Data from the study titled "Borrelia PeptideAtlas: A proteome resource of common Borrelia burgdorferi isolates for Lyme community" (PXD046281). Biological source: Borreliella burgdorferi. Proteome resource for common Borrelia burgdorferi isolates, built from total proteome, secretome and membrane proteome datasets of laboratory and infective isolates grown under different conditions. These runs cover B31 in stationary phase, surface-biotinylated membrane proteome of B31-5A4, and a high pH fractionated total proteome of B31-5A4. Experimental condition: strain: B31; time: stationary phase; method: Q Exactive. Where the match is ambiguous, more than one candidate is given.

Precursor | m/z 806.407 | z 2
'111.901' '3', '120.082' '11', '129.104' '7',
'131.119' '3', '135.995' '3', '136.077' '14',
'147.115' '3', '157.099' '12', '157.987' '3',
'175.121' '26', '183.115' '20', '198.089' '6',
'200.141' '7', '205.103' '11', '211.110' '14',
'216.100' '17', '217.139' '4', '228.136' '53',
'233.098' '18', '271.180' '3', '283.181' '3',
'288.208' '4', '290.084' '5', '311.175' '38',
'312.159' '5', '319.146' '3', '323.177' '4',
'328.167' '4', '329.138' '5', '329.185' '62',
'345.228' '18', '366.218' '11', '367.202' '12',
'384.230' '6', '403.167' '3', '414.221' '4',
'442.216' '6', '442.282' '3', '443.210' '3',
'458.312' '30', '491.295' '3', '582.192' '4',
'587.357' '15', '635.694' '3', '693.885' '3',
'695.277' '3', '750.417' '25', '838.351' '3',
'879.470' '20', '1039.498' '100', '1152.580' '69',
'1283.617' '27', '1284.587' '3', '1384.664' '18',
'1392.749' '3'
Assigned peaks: {"175.121": "y1", "288.208": "y2", "345.228": "y3", "458.312": "y4", "587.357": "y5", "750.417": "y6", "879.470": "y7", "1039.498": "y8", "1152.580": "y9", "1283.617": "y10", "1384.664": "y11", "228.136": "b2", "329.185": "b3", "271.180": "y2-NH3", "367.202": "y6-NH3 2+", "211.110": "b2-NH3", "311.175": "b3-H2O", "312.159": "b3-NH3", "442.216": "b4-H2O", "200.141": "a2", "198.089": "internal-NT-H2O", "205.103": "internal-TM-CO", "216.100": "internal-NT", "233.098": "internal-TM", "290.084": "internal-C[Carbamidomethyl]E", "403.167": "internal-IC[Carbamidomethyl]E", "582.192": "internal-C[Carbamidomethyl]EYE", "136.077": "Y immonium"}
Interpretation: LNTMIC[Carbamidomethyl]EYELGIR
Estimated confidence: 99%
Also possible: -
Elemental formula: C69H114N18O22S2 | Monoisotopic mass: 1610.7796 Da | Explained intensity: 82% | Backbone bonds with an ion: 11 of 12 | Residues the ladder does not order: L1-N2